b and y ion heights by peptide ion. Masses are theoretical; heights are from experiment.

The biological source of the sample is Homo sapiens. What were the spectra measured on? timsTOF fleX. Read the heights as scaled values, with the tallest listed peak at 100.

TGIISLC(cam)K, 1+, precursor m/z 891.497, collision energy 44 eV
272.160 52 b3
307.143 90 y2
385.245 70 b4
420.228 58 y3
472.277 90 b5
507.260 57 y4
620.344 72 y5
733.428 68 y6
745.391 100 b7

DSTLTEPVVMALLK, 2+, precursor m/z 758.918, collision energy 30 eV
304.114 81 b3
417.198 100 b4
444.318 90 y4
518.246 67 b5
647.288 58 b6
674.427 43 y6
744.341 59 b7
773.495 54 y7
870.548 48 y8
942.478 52 b9
999.591 59 y9
1100.638 62 y10
1314.770 52 y12

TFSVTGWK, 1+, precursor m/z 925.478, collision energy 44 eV
336.155 72 b3
390.214 81 y3
491.261 46 y4
536.271 69 b5
590.330 96 y5
593.293 72 b6
677.362 67 y6
779.372 100 b7

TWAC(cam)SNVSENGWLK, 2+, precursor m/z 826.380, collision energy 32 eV
260.197 57 y2
288.134 73 b2
359.171 47 b3
606.234 65 b5
617.341 100 y5
720.277 60 b6
746.383 39 y6
819.345 27 b7
833.415 66 y7
932.484 52 y8
1035.420 79 b9
1046.526 76 y9
1133.559 61 y10
1293.589 10 y11
1364.626 73 y12

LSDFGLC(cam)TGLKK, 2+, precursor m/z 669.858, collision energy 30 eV
316.150 75 b3
706.392 100 y6
819.476 60 y7
1023.566 42 y9
1138.593 16 y10
1225.625 76 y11

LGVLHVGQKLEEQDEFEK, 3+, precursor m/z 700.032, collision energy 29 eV
520.324 100 b5
523.329 94 b10++
552.266 67 y4
740.352 66 y12++
858.415 65 y14++
914.957 80 y15++
924.395 60 y7
976.492 22 b17++
1479.696 53 y12

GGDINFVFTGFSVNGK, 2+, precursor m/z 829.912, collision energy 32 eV
204.134 30 y2
343.161 81 b4
457.204 63 b5
604.273 92 b6
651.346 79 y6
703.341 62 b7
809.415 59 y8
850.409 100 b8
951.457 43 b9
1008.479 49 b10
1155.547 45 b11
1242.579 96 b12
1341.647 9 b13

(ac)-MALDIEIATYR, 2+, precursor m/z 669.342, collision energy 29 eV
245.095 61 b2
358.180 55 b3
439.230 55 y3
473.206 65 b4
510.267 6 y4
586.291 33 b5
623.351 47 y5
715.333 38 b6
752.394 100 y6
828.417 40 b7
865.478 22 y7
899.454 42 b8
980.505 93 y8
1093.589 39 y9
1164.626 23 y10

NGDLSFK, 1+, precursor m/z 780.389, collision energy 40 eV
287.099 30 b3
381.213 100 y3
400.183 13 b4
487.215 46 b5
494.297 22 y4
609.324 32 y5
634.283 47 b6
666.346 34 y6

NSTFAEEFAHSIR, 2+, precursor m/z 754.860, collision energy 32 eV
375.235 44 y3
512.294 45 y4
521.235 100 b5
583.331 46 y5
650.278 73 b6
730.399 56 y6
859.442 76 y7
988.485 59 y8
1059.522 75 y9
1206.590 27 y10
1307.638 43 y11

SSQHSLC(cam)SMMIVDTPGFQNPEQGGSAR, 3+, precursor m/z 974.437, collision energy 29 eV
575.290 75 y6
631.770 81 b11++
672.818 100 y13++
681.304 91 b12++
738.818 74 b13++
789.341 57 b14++
801.385 90 y8
837.868 62 b15++
915.428 48 y9
1043.486 30 y10
1238.041 32 b22++
1344.629 48 y13
1361.601 80 b12
1560.704 92 y15
1577.676 60 b14

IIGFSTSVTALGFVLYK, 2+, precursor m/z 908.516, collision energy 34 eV
284.197 79 b3
423.260 93 y3
518.297 56 b5
522.329 100 y4
669.397 73 y5
706.377 62 b7
726.419 46 y6
805.445 72 b8
839.503 42 y7
906.493 35 b9
910.540 58 y8
977.530 54 b10
1011.587 69 y9
1090.614 59 b11
1110.656 24 y10
1197.688 53 y11
1298.735 34 y12
1385.767 41 y13

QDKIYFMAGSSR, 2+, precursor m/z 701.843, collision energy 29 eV
372.188 52 b3
406.204 97 y4
477.242 43 y5
485.272 81 b4
608.282 85 y6
648.335 94 b5
755.350 100 y7
795.404 30 b6
918.414 98 y8
1031.498 49 y9
1159.593 51 y10